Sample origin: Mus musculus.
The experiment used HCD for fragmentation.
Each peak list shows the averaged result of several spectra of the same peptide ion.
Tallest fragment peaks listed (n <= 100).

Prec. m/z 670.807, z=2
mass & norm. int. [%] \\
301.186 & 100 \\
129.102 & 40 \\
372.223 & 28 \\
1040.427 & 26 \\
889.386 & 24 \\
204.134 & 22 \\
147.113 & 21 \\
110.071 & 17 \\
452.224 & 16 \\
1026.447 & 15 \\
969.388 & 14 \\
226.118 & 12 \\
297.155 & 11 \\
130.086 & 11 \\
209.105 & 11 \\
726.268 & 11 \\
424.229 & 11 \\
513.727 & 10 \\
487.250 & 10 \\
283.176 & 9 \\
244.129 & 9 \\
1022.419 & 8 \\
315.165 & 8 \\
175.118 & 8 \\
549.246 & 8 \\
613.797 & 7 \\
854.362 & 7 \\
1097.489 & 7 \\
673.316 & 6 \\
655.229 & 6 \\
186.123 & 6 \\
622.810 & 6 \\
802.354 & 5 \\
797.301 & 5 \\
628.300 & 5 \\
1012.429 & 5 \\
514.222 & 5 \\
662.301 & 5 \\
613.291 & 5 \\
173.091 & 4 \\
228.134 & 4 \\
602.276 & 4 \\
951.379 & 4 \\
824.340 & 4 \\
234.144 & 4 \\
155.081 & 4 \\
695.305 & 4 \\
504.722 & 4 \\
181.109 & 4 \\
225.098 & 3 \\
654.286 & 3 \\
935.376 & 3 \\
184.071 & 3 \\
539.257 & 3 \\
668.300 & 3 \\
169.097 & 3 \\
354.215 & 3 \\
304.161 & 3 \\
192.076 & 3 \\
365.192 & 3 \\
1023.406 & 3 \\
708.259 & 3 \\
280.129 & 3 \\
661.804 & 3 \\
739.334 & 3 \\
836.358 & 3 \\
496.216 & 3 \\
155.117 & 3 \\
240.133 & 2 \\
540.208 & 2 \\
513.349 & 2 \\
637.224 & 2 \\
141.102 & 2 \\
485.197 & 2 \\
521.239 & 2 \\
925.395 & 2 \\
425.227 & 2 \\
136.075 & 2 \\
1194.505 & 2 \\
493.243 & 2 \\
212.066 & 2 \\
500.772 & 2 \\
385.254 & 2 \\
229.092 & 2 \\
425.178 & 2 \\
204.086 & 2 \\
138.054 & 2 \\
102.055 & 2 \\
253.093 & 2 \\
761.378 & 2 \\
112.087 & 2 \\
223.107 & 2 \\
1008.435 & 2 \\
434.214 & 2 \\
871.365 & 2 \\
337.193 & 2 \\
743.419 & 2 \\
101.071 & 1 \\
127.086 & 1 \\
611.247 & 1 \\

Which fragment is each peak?
  147.113 y1 +K
  204.134 y2 +G
  301.186 y3 +P
  372.223 y4 +A
  487.250 y5 +D
  602.276 y6 +D
  673.316 y7 +A
  802.354 y8 +E
  889.386 y9 +S
  1026.447 y10 +H
  513.727 y10^2+
  1097.489 y11 +A
  549.246 y11^2+
  613.291 y12^2+ +K
  244.129 b2 +DK
  315.165 b3 +A
  452.224 b4 +H
  539.257 b5 +S
  668.300 b6 +E
  739.334 b7 +A
  854.362 b8 +D
  969.388 b9 +D
  485.197 b9^2+
  1040.427 b10 +A
  1194.505 b12 +PG
  129.102 y1-H2O
  130.086 y1-NH3
  186.123 y2-H2O
  283.176 y3-H2O
  354.215 y4-H2O
  1008.435 y10-H2O
  504.722 y10-H2O^2+
  226.118 b2-H2O
  297.155 b3-H2O
  434.214 b4-H2O
  836.358 b8-H2O
  951.379 b9-H2O
  1022.419 b10-H2O
  1023.406 b10-NH3
  424.229 a4
  1012.429 a10
  661.804 prec-H2O^2+
  127.086 PG-CO internal
  141.102 AP-CO internal
  155.081 PG internal
  169.097 AP internal
  181.109 AH-CO internal
  209.105 AH internal
  225.098 HS internal
  337.193 KAH internal
  425.178 AHSE internal
  102.055 imm(E)
  110.071 imm(H)
  425.227 a4 isotope
  514.222 y10^2+ isotope

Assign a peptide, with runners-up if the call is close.
DKAHSEADDAPGK
Posterior probability: 0.99

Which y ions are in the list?
y1, y2, y3, y4, y5, y6, y7, y8, y9, y10, y11 and y12.

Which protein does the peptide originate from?
EGF domain-specific O-linked N-acetylglucosamine transferase (Eogt, Q8BYW9), residues 20 to 32.